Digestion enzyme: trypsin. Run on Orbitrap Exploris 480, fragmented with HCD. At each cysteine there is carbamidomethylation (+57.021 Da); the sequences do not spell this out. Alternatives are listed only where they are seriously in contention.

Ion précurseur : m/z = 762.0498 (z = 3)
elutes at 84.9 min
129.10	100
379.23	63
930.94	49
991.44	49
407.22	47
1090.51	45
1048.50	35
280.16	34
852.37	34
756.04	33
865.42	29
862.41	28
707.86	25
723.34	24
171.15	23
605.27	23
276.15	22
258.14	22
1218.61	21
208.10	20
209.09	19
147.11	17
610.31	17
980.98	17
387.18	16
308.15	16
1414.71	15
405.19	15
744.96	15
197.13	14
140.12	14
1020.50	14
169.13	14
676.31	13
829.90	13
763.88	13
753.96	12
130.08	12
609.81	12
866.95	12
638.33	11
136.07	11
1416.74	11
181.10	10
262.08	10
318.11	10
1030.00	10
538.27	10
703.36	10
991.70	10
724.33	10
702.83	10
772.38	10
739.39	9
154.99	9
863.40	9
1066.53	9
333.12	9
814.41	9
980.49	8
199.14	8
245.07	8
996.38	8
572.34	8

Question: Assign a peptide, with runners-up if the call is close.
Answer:
1. QPVVMADEPVKVEVSAAEEEK: very strong, 99%

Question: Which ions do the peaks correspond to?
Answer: 129.10 y1-H2O | 130.08 y1-NH3 | 147.11 y1 | 169.13 int. PV-CO | 171.15 int. VV-CO | 197.13 int. PV | 199.14 int. VV | 208.10 b2-H2O | 209.09 b2-NH3 | 245.07 int. DE | 258.14 y2-H2O | 276.15 y2 | 308.15 b3-NH3 | 318.11 int. MAD | 387.18 y3-H2O | 405.19 y3 | 407.22 b4-NH3 | 538.27 b5-NH3 | 605.27 y5 | 609.81 y11^2 | 610.31 y11^2 13C | 638.33 b12-H2O^2 | 676.31 y6 | 703.36 b13-NH3^2 | 707.86 y13^2 | 723.34 b7-H2O | 724.33 b7-NH3 | 756.04 prec-H2O^3 | 763.88 y14-NH3^2 | 772.38 y14^2 | 829.90 y15^2 | 852.37 b8-H2O | 862.41 y8 | 865.42 y16^2 | 866.95 b17-H2O^2 | 930.94 y17^2 | 980.49 y18^2 | 991.44 y9 | 1030.00 y19^2 | 1048.50 b10-H2O | 1090.51 y10 | 1218.61 y11 | 1414.71 y13

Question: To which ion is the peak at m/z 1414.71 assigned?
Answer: The ion at m/z 1414.71 is y13, corresponding to the last 13 residues (PVKVEVSAAEEEK), charge 1+.